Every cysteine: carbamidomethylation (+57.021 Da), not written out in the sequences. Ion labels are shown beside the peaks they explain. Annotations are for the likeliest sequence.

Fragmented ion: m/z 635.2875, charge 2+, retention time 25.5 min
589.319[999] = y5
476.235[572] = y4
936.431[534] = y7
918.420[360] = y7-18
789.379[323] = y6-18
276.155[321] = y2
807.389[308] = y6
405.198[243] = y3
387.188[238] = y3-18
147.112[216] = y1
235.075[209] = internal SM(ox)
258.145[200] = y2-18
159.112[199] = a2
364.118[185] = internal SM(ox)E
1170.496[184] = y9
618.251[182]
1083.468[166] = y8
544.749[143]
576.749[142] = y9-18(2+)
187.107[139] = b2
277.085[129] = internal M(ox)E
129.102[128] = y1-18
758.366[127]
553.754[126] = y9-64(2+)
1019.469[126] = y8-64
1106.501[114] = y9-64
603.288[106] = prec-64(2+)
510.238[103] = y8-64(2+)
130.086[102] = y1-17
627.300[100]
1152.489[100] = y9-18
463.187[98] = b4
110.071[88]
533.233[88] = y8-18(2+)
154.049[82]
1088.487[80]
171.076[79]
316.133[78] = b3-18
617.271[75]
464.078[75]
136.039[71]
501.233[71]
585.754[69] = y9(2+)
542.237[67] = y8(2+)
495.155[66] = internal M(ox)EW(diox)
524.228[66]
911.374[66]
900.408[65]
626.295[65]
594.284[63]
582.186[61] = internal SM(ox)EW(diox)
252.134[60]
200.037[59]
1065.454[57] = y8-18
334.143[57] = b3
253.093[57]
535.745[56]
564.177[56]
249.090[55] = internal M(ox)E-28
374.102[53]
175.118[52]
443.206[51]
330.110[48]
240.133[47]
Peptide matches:
* VSM(ox)EW(diox)LAEEK (strong)
PTMs: oxidation on M3 and dioxidation on W5
Precursor mass error: +0.8 ppm
Explained intensity: 78%
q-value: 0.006
From protein: Uncharacterized protein (KIW84_056192, A0A9D4WYN2)
Residues: 61-70
Species: Pisum sativum
Order not fixed by the main ion series: none

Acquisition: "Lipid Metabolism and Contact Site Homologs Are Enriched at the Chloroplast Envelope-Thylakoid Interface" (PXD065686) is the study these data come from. The sample was prepared from Lathyrus oleraceus. The sample: material: chloroplast membrane fraction; extract: sucrose gradient membrane fraction, in-gel tryptic digest. Proteins were digested with trypsin. Tandem mass spectra were obtained on Orbitrap Eclipse.